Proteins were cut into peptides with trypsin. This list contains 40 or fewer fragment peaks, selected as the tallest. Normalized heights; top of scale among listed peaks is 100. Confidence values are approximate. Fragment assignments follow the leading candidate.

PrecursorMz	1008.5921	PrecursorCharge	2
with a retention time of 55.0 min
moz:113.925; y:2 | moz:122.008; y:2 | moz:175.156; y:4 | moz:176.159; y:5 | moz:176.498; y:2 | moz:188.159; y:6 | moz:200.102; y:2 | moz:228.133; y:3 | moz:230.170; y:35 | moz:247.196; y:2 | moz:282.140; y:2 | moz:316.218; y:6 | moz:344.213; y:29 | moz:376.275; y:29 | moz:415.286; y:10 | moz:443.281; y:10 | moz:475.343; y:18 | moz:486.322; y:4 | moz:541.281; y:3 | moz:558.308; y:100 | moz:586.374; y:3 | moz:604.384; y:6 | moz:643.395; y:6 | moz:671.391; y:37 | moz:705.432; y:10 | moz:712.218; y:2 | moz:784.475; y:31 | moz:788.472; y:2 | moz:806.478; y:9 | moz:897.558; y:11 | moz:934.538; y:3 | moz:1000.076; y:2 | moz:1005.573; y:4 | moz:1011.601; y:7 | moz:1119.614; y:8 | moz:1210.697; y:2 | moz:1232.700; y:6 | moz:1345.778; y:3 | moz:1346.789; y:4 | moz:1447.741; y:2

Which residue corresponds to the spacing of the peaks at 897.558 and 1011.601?
The gap is 114.043, which matches asparagine (N), residue mass 114.043.

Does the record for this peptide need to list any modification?
Modified: yes (a TMT 6/10/11-plex tag on the N-terminus and a TMT 6/10/11-plex tag on K14).

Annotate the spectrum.
b3 (558.308), b4 (671.391), intact tag (230.170), b5 (784.475), b1 (344.213), y1 (376.275), y2 (475.343), b6 (897.558), b2 (443.281), a2 (415.286), y4 (705.432), y5 (806.478), y8 (1119.614), b7 (1011.601), a1 (316.218), y9 (1232.700), a4 (643.395), y3 (604.384), y7 (1005.573), y10 13C (1346.789), y6 (934.538), y10 (1345.778), b3-17 (541.281), internal LN (228.133), y3-18 (586.374), y5-18 (788.472), b9 (1210.697), precursor-17^2 (1000.076), internal AQ (200.102)

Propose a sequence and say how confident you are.
  (+229.16)-NVDIILNAQTTEVK(+229.16) (0.99)

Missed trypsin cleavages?
None were missed.